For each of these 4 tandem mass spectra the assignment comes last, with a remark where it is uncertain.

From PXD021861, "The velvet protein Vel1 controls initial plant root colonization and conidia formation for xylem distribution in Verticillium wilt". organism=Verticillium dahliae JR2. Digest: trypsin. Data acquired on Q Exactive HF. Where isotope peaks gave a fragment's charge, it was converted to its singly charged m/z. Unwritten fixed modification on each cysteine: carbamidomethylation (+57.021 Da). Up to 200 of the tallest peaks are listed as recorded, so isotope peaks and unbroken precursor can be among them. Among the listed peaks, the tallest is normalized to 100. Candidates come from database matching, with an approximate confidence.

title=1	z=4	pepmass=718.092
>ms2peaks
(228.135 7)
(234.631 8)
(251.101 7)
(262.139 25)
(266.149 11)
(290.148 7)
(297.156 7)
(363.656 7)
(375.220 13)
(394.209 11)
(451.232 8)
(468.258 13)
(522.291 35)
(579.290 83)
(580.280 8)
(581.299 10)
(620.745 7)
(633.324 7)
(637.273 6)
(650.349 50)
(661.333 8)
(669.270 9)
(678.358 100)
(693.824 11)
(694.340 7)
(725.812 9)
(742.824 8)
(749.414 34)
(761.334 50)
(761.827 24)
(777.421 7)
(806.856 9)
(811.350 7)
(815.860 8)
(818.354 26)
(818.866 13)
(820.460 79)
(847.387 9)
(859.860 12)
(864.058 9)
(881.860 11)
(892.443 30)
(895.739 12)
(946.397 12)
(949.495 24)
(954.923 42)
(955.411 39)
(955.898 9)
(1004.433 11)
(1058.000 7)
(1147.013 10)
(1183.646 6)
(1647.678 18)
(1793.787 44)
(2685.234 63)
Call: IAPPAQGQVVDYEDLANTEAVQFLDK plus a calcium ion in place of two protons (+37.947 Da), site not determined - about even, 40%; else other - about even, 60%
Neutral mass: 2868.339 Da
Marked peaks: PPAQGQ internal = 579.290, y_7 = 820.460, y_24 = 2685.234, y_5 = 650.349, y_15 = 1793.787, y_16^2+ = 954.923, y_4 = 522.291, y_6 = 749.414, y_2 = 262.139, y_8 = 949.495, y_3 = 375.220, y_16-17^2+ = 946.397, APP internal = 266.149, PPAQ internal = 394.209, y_17^2+ = 1004.433, PAQGQV internal = 581.299, y_14-18^2+ = 806.856, y_14^2+ = 815.860, PPAQG internal = 451.232, QV internal = 228.135, y_5-17 = 633.324, PAQ internal = 297.156

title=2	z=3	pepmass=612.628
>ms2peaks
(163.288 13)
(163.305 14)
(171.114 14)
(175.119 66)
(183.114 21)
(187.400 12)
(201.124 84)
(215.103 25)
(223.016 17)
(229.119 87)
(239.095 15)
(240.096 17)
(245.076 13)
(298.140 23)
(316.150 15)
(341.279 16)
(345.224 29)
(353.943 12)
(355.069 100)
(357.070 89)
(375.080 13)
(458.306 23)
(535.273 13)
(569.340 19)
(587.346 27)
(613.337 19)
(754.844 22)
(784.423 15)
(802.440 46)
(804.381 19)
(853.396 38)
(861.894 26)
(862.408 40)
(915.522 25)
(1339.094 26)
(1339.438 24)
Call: IDVDEVPDLSQELGIR plus a calcium ion in place of two protons (+37.947 Da), site not determined - highly likely, 90%
Neutral mass: 1834.862 Da
Marked peaks: b_2 = 229.119, a_2 = 201.124, y_1 = 175.119, y_7 = 802.440, y_3 = 345.224, y_5 = 587.346, y_15^2+ = 861.894, DV internal = 215.103, y_8 = 915.522, y_4 = 458.306, DLS-18 internal = 298.140, y_13^2+ = 754.844, y_14^2+ = 804.381, y_5-18 = 569.340, y_7-18 = 784.423, DLS internal = 316.150, LG internal = 171.114

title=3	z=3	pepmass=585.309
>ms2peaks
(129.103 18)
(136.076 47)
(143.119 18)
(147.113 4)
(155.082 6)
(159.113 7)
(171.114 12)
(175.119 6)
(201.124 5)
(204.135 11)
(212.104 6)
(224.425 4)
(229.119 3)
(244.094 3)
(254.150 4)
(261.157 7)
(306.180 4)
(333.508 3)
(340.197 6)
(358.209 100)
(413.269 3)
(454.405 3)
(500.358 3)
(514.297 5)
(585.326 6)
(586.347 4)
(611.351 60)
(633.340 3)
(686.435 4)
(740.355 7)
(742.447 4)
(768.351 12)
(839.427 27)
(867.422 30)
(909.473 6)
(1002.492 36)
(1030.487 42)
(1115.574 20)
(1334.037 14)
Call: GLVEPSYVYLPGVPGGK, carrying a sodium ion in place of a proton (+21.982 Da) at an undetermined site - highly likely, 90%
Neutral mass: 1752.905 Da
Marked peaks: y_4 = 358.209, y_7 = 611.351, Y immonium = 136.076, b_9 = 1030.487, a_9 = 1002.492, b_8 = 867.422, a_8 = 839.427, y_1-18 = 129.103, a_2 = 143.119, b_2 = 171.114, b_7 = 768.351, y_2 = 204.135, y_3 = 261.157, a_7 = 740.355, y_4-18 = 340.197, PG internal = 155.082, PGG internal = 212.104, y_6 = 514.297, PGV internal = 254.150, y_7^2+ = 306.180, y_1 = 147.113

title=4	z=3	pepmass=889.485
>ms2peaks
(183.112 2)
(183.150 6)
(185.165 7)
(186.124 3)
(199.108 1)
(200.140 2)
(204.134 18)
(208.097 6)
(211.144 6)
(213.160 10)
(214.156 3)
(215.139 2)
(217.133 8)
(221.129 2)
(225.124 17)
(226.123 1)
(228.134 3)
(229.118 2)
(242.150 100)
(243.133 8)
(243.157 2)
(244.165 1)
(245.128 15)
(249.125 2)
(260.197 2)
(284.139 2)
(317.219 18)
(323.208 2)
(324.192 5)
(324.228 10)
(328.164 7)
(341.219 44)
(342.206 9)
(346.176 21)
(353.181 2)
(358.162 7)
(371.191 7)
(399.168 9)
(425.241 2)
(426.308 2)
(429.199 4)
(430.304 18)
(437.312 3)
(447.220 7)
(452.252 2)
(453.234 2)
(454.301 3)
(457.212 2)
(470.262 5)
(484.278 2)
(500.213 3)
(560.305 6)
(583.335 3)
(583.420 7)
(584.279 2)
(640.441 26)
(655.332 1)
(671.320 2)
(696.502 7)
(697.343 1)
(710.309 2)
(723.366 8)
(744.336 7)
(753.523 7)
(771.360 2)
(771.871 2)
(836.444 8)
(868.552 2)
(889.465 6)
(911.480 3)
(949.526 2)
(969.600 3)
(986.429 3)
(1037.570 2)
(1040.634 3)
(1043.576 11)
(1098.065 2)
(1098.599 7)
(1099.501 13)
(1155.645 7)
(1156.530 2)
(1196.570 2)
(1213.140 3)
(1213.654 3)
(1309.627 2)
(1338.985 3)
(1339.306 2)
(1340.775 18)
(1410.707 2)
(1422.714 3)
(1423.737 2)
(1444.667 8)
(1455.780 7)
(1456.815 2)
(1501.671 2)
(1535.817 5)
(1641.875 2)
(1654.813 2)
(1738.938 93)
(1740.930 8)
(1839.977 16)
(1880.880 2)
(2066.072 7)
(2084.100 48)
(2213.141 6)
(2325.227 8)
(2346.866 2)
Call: unidentified
Neutral mass: 2665.433 Da